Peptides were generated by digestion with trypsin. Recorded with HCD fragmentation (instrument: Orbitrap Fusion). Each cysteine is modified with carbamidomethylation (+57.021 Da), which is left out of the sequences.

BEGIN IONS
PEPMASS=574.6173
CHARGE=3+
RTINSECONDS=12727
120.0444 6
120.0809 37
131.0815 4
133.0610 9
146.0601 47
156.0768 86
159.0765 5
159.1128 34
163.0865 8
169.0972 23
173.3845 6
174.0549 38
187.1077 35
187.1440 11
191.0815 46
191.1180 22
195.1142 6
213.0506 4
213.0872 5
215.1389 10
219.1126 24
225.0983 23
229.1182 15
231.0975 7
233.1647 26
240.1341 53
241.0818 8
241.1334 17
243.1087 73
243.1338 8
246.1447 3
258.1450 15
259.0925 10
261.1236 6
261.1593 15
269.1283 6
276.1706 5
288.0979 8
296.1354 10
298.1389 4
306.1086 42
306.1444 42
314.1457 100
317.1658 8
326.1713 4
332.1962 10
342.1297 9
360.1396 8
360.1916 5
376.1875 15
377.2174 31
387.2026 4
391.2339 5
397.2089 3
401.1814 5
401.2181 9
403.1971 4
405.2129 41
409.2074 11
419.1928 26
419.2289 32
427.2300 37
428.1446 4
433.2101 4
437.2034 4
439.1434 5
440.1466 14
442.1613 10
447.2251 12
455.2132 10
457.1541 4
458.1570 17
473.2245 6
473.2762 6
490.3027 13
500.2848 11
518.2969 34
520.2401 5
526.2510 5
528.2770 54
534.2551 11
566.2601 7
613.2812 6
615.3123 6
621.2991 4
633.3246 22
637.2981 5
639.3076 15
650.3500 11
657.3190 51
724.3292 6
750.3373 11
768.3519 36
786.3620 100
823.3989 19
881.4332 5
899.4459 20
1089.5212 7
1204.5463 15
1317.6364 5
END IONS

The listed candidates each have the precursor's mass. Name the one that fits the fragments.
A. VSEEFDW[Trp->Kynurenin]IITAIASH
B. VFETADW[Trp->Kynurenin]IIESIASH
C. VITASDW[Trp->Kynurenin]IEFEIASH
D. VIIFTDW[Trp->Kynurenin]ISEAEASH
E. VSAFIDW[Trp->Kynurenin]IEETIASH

E, sequence VSAFIDW[Trp->Kynurenin]IEETIASH. Matched b and y ions stand at 5 for A, 5 for B, 4 for C, 3 for D and 17 for E.

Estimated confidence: 90%
Assignments: 120.0809 is imm F | 131.0815 is internal-SA-CO | 156.0768 is y1 | 159.0765 is internal-SA | 159.1128 is a2 | 169.0972 is b2-H2O | 187.1077 is b2 | 187.1440 is internal-TI-CO | 191.1180 is internal-AF-CO | 213.0872 is internal-ET-H2O | 215.1389 is internal-TI | 219.1126 is internal-AF | 225.0983 is y2-H2O | 229.1182 is internal-ID | 231.0975 is internal-ET | 233.1647 is internal-FI-CO | 240.1341 is b3-H2O | 241.0818 is internal-EE-H2O | 243.1087 is y2 | 243.1338 is internal-IE | 258.1450 is b3 | 259.0925 is internal-EE | 261.1593 is internal-FI | 296.1354 is y3-H2O | 306.1086 is internal-DW[Trp->Kynurenin] | 306.1444 is internal-SAF | 314.1457 is y3 | 332.1962 is internal-AFI | 342.1297 is internal-EET-H2O | 360.1396 is internal-EET | 376.1875 is internal-FID | 377.2174 is a4 | 387.2026 is b4-H2O | 405.2129 is b4 | 419.1928 is internal-IDW[Trp->Kynurenin] | 419.2289 is internal-SAFI | 427.2300 is y4 | 433.2101 is internal-W[Trp->Kynurenin]IE | 447.2251 is internal-AFID | 473.2245 is internal-IEET | 490.3027 is a5 | 500.2848 is b5-H2O | 518.2969 is b5 | 528.2770 is y5 | 566.2601 is internal-FIDW[Trp->Kynurenin] | 615.3123 is b6-H2O | 633.3246 is b6 | 639.3076 is y6-H2O | 657.3190 is y6 | 768.3519 is y7-H2O | 786.3620 is y7 | 823.3989 is b7 | 881.4332 is y8-H2O | 899.4459 is y8 | 1089.5212 is y9 | 1204.5463 is y10 | 1317.6364 is y11